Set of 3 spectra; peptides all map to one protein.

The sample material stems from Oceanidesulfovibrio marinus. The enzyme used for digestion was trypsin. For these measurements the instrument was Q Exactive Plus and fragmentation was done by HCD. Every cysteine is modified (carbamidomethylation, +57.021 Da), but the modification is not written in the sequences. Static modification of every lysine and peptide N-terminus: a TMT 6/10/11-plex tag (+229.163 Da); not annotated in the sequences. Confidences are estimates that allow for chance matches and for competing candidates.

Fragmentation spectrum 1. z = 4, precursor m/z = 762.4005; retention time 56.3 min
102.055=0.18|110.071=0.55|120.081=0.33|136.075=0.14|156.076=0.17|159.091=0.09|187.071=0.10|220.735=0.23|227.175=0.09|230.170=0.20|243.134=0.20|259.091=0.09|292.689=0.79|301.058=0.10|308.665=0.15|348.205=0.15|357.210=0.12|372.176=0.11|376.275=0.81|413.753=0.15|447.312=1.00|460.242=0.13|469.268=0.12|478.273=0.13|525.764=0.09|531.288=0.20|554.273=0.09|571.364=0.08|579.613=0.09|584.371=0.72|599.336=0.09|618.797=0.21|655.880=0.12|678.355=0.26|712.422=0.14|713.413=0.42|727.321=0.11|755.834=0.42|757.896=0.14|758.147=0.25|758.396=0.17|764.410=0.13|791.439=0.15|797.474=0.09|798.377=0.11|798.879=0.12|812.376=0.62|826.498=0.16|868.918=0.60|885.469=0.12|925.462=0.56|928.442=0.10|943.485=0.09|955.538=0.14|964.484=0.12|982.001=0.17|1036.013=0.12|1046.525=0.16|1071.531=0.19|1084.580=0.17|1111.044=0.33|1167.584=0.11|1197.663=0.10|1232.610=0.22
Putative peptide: DRDGFVMGEGCGILLLEELEHAK
Conf.: 99%
Competing matches: none in contention
Fragment ions: 376.275 y1, 447.312 y2, 584.371 y3, 292.689 y3^2, 713.413 y4, 357.210 y4^2, 826.498 y5, 413.753 y5^2, 955.538 y6, 478.273 y6^2, 1084.580 y7, 1197.663 y8, 599.336 y8^2, 655.880 y9^2, 712.422 y10^2, 797.474 y12^2, 308.665 b3^2, 460.242 b6^2, 525.764 b7^2, 554.273 b8^2, 618.797 b9^2, 727.321 b11^2, 755.834 b12^2, 812.376 b13^2, 868.918 b14^2, 925.462 b15^2, 982.001 b16^2, 1046.525 b17^2, 1111.044 b18^2, 1167.584 b19^2, 348.205 y4-H2O^2, 469.268 y6-H2O^2, 757.896 prec-H2O^4, 758.147 prec-NH3^4, 187.071 int(GE), 227.175 int(IL), 243.134 int(LE), 259.091 int(EE), 372.176 int(LEE), 102.055 immonium E, 110.071 immonium H, 120.081 immonium F, 230.170 intact tag, 758.396 prec-NH3^4 M+1

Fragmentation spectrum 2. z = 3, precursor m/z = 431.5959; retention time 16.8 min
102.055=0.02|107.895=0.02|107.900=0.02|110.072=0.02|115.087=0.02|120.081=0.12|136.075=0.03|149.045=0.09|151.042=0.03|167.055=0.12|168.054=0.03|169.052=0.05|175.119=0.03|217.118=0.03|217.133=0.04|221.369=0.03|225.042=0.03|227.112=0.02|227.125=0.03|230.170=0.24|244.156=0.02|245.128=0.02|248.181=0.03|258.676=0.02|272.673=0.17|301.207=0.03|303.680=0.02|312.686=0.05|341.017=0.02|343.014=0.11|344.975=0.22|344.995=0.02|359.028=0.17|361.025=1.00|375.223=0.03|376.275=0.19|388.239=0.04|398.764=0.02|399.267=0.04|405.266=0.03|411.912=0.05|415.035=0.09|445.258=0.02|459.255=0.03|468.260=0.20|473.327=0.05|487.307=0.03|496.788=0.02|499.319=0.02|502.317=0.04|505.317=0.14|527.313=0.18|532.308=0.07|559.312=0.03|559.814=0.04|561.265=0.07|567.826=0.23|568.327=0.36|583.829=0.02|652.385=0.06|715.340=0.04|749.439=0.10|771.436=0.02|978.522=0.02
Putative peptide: ASRPFEK
Conf.: 99%
Competing matches: none in contention
Fragment ions: 376.275 y1, 505.317 y2, 652.385 y3, 749.439 y4, 375.223 y4^2, 496.788 y6^2, 301.207 b1, 388.239 b2, 272.673 b3^2, 459.255 b6^2, 487.307 y2-H2O, 244.156 y2-H2O^2, 527.313 b3-NH3, 312.686 b4-NH3^2, 771.436 b5-NH3, 102.055 immonium E, 120.081 immonium F, 230.170 intact tag

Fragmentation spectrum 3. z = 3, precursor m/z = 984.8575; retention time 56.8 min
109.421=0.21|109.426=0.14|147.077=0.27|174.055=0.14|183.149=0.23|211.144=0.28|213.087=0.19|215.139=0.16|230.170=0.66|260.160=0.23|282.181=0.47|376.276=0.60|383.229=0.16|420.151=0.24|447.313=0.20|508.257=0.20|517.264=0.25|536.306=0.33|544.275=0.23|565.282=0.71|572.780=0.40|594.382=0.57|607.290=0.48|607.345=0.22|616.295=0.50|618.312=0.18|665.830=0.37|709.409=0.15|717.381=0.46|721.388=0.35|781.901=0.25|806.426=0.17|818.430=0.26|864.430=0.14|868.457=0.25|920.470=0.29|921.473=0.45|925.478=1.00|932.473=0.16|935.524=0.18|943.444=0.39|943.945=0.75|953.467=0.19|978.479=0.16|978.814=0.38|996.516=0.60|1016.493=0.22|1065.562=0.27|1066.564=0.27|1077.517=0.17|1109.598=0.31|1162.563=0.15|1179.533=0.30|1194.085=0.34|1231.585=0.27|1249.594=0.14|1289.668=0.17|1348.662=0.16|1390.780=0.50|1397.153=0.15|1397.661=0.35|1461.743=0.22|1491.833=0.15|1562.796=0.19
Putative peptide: ADAMVTGGTESVITPLAIAGFNACK
Conf.: 99%
Competing matches: none in contention
Fragment ions: 376.276 y1, 536.306 y2, 607.345 y3, 721.388 y4, 868.457 y5, 925.478 y6, 996.516 y7, 1109.598 y8, 1390.780 y11, 1491.833 y12, 618.312 b4, 717.381 b5, 818.430 b6, 932.473 b8, 1162.563 b10, 1249.594 b11, 1348.662 b12, 1461.743 b13, 1562.796 b14, 1231.585 b11-H2O, 282.181 int(PLA), 383.229 int(TPLA), 230.170 intact tag

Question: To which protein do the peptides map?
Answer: 3-oxoacyl-[acyl-carrier-protein] synthase 2 (fabF, A0ABX6NFX6).

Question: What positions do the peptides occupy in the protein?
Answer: ADAMVTGGTESVITPLAIAGFNACK (182-206), ASRPFEK (218-224), DRDGFVMGEGCGILLLEELEHAK (225-247).

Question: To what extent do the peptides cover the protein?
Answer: 13%, that is 55 of 413 residues.